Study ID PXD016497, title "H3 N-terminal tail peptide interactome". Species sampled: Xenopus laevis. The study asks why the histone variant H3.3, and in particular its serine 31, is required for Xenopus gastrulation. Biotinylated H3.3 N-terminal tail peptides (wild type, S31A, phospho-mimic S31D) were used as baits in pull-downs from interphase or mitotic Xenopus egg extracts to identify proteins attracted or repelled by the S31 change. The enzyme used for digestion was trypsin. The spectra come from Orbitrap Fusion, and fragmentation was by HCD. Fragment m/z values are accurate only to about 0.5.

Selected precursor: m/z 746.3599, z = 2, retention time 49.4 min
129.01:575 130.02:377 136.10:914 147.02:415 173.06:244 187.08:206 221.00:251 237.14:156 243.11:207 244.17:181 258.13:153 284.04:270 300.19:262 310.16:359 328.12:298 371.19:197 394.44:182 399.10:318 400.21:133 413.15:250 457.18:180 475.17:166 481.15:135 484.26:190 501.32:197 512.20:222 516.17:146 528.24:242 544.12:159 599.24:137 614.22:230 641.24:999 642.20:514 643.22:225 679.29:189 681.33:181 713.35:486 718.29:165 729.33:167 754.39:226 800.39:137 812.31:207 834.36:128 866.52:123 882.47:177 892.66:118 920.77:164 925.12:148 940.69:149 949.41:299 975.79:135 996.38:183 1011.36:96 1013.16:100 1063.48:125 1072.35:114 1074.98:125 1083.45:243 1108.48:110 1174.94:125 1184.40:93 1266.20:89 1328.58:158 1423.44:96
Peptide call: YGSTSNQLPSFYK
Conf.: firm
PTMs: none
Calculated mass: 1490.7042 Da
Mass error: +0.7 ppm
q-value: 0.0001
Precursor neutral mass: 1490.705 Da
Order taken from the database: none
Fragment annotation:
129.01 575 y1-H2O
130.02 377 ?
136.10 914 ?
147.02 415 y1
173.06 244 ?
187.08 206 ?
221.00 251 b2
237.14 156 ?
243.11 207 ?
244.17 181 ?
258.13 153 ?
284.04 270 ?
300.19 262 ?
310.16 359 y2
328.12 298 ?
371.19 197 ?
394.44 182 ?
399.10 318 ?
400.21 133 ?
413.15 250 ?
457.18 180 y3
475.17 166 ?
481.15 135 ?
484.26 190 ?
501.32 197 ?
512.20 222 ?
516.17 146 ?
528.24 242 ?
544.12 159 y4
599.24 137 ?
614.22 230 ?
641.24 999 y5
642.20 514 y5 isotope
643.22 225 ?
679.29 189 ?
681.33 181 ?
713.35 486 ?
718.29 165 ?
729.33 167 ?
754.39 226 y6
800.39 137 ?
812.31 207 ?
834.36 128 b8-NH3
866.52 123 ?
882.47 177 y7
892.66 118 ?
920.77 164 ?
925.12 148 ?
940.69 149 ?
949.41 299 ?
975.79 135 ?
996.38 183 y8
1011.36 96 ?
1013.16 100 ?
1063.48 125 ?
1072.35 114 ?
1074.98 125 ?
1083.45 243 y9
1108.48 110 ?
1174.94 125 ?
1184.40 93 y10
1266.20 89 ?
1328.58 158 y12
1423.44 96 ?